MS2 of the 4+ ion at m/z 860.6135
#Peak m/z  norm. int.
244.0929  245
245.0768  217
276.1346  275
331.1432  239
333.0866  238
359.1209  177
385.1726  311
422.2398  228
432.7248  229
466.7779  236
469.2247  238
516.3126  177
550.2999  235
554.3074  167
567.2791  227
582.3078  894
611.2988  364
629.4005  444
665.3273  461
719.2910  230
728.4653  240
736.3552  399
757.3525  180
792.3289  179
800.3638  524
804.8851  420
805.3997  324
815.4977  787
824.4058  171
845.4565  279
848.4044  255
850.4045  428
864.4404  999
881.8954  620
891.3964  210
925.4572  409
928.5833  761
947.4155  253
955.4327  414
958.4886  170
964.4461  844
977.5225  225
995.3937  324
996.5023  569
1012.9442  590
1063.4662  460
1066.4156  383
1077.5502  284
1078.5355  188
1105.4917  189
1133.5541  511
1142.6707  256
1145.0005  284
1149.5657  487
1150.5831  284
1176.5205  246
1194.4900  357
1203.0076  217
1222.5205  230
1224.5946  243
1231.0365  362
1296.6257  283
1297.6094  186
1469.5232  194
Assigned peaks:
* 422.24 = y3
* 550.30 = y4
* 665.33 = y5
* 736.36 = y6
* 850.40 = y7
* 964.45 = y8
* 1077.55 = y9
* 1224.59 = y10
* 804.89 = y14(2+)
* 848.40 = y15(2+)
* 331.14 = b3
* 1469.52 = b13
* 947.42 = y8-NH3
* 333.09 = int C[+57.0215]GD
* 385.17 = int PTGE
Candidate: GLC[+57.0215]GDMNGEQYDEFQSPTGEFLNNADQFQK (0.90)
Modified residues: carbamidomethylation on C3
Calculated mass: 3438.4405 Da
Mass error: -4.5 ppm
Matched intensity: 23%
Backbone bonds with an ion: 12 of 29
Protein: Vitellogenin (NEMVEDRAFT_v1g205229, A7S177)
Position in protein: 1453-1482

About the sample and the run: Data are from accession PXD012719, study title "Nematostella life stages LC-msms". The sample derives from Nematostella vectensis. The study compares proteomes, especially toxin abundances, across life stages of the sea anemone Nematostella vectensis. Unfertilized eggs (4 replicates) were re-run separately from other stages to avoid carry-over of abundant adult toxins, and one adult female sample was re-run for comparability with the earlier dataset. Enzyme: trypsin. Setup: Q Exactive, HCD.